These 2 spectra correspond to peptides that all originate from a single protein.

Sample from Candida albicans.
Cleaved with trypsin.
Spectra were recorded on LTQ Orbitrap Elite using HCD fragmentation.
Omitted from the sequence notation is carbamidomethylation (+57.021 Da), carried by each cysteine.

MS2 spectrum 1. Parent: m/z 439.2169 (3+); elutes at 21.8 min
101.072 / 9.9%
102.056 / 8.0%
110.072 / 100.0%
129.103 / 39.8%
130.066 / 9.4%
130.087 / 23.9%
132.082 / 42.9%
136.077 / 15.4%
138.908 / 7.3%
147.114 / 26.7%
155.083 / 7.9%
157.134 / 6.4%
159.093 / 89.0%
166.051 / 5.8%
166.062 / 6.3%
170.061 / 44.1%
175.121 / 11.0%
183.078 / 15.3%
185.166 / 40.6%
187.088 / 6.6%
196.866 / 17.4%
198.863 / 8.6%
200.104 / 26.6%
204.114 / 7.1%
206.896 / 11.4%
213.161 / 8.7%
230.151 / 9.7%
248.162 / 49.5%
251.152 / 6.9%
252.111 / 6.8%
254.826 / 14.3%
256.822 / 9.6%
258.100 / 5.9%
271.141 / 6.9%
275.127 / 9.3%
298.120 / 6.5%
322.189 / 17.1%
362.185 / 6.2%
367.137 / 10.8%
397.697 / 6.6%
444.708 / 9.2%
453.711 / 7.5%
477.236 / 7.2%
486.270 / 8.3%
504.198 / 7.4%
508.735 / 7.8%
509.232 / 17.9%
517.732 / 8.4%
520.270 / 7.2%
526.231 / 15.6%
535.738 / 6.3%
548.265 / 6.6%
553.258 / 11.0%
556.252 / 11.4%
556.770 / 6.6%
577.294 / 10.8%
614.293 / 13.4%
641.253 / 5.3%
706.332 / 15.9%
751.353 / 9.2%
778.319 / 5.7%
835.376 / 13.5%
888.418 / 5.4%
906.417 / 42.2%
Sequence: WQIHHHNDTK (confident)
What each peak is:
101.072 / 9.9% immonium Q
102.056 / 8.0% ?
110.072 / 100.0% immonium H
129.103 / 39.8% y1-H2O
130.066 / 9.4% ?
130.087 / 23.9% y1-NH3
132.082 / 42.9% ?
136.077 / 15.4% ?
138.908 / 7.3% ?
147.114 / 26.7% y1
155.083 / 7.9% ?
157.134 / 6.4% ?
159.093 / 89.0% immonium W
166.051 / 5.8% ?
166.062 / 6.3% ?
170.061 / 44.1% ?
175.121 / 11.0% ?
183.078 / 15.3% ?
185.166 / 40.6% ?
187.088 / 6.6% ?
196.866 / 17.4% ?
198.863 / 8.6% ?
200.104 / 26.6% ?
204.114 / 7.1% ?
206.896 / 11.4% ?
213.161 / 8.7% ?
230.151 / 9.7% y2-H2O
248.162 / 49.5% y2
251.152 / 6.9% ?
252.111 / 6.8% ?
254.826 / 14.3% ?
256.822 / 9.6% ?
258.100 / 5.9% ?
271.141 / 6.9% ?
275.127 / 9.3% ?
298.120 / 6.5% b2-NH3
322.189 / 17.1% ?
362.185 / 6.2% ?
367.137 / 10.8% internal HND
397.697 / 6.6% ?
444.708 / 9.2% y7 2+
453.711 / 7.5% ?
477.236 / 7.2% y4
486.270 / 8.3% ?
504.198 / 7.4% internal HHND
508.735 / 7.8% ?
509.232 / 17.9% ?
517.732 / 8.4% ?
520.270 / 7.2% ?
526.231 / 15.6% b8-NH3 2+
535.738 / 6.3% ?
548.265 / 6.6% b4-NH3
553.258 / 11.0% ?
556.252 / 11.4% ?
556.770 / 6.6% y9-NH3 2+
577.294 / 10.8% ?
614.293 / 13.4% y5
641.253 / 5.3% ?
706.332 / 15.9% ?
751.353 / 9.2% y6
778.319 / 5.7% ?
835.376 / 13.5% ?
888.418 / 5.4% y7
906.417 / 42.2% ?

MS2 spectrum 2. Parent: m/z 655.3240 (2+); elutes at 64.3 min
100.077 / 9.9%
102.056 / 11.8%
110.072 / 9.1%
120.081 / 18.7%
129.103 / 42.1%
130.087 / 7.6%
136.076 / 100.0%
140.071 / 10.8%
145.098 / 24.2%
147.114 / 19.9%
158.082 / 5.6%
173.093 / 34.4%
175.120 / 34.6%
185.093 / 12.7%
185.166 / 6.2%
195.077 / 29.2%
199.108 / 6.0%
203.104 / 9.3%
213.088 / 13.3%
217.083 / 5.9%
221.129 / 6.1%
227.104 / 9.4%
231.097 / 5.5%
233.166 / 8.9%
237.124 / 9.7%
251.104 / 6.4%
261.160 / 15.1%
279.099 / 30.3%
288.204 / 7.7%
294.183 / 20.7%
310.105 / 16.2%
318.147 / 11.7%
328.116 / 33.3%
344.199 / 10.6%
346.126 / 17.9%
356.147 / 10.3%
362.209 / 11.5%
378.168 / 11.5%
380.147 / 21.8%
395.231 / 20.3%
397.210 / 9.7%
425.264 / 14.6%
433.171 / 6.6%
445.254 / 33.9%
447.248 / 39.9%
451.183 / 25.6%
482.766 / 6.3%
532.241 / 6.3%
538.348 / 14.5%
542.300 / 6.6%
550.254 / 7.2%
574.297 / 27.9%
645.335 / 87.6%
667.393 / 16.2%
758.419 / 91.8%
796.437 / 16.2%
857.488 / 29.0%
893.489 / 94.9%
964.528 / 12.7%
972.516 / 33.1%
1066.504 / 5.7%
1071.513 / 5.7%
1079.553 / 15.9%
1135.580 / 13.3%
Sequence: ETDAPEEIHLR (confident)
What each peak is:
100.077 / 9.9% ?
102.056 / 11.8% a1
110.072 / 9.1% immonium H
120.081 / 18.7% ?
129.103 / 42.1% ?
130.087 / 7.6% ?
136.076 / 100.0% ?
140.071 / 10.8% ?
145.098 / 24.2% ?
147.114 / 19.9% ?
158.082 / 5.6% ?
173.093 / 34.4% ?
175.120 / 34.6% y1
185.093 / 12.7% ?
185.166 / 6.2% ?
195.077 / 29.2% ?
199.108 / 6.0% ?
203.104 / 9.3% a2
213.088 / 13.3% b2-H2O
217.083 / 5.9% ?
221.129 / 6.1% ?
227.104 / 9.4% ?
231.097 / 5.5% b2
233.166 / 8.9% ?
237.124 / 9.7% ?
251.104 / 6.4% ?
261.160 / 15.1% ?
279.099 / 30.3% ?
288.204 / 7.7% y2
294.183 / 20.7% ?
310.105 / 16.2% ?
318.147 / 11.7% ?
328.116 / 33.3% b3-H2O
344.199 / 10.6% ?
346.126 / 17.9% b3
356.147 / 10.3% internal PEE
362.209 / 11.5% ?
378.168 / 11.5% ?
380.147 / 21.8% ?
395.231 / 20.3% ?
397.210 / 9.7% ?
425.264 / 14.6% y3
433.171 / 6.6% ?
445.254 / 33.9% ?
447.248 / 39.9% y7 2+
451.183 / 25.6% ?
482.766 / 6.3% y8 2+
532.241 / 6.3% ?
538.348 / 14.5% y4
542.300 / 6.6% ?
550.254 / 7.2% ?
574.297 / 27.9% ?
645.335 / 87.6% ?
667.393 / 16.2% y5
758.419 / 91.8% ?
796.437 / 16.2% y6
857.488 / 29.0% ?
893.489 / 94.9% y7
964.528 / 12.7% y8
972.516 / 33.1% ?
1066.504 / 5.7% ?
1071.513 / 5.7% ?
1079.553 / 15.9% y9
1135.580 / 13.3% ?

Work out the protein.
NADH dehydrogenase [ubiquinone] 1 alpha subcomplex subunit (CAALFM_C302190CA, Q5AJG7).

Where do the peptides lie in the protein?
WQIHHHNDTK (22-31), ETDAPEEIHLR (47-57).

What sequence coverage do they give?
21 of 140 residues; coverage 15%.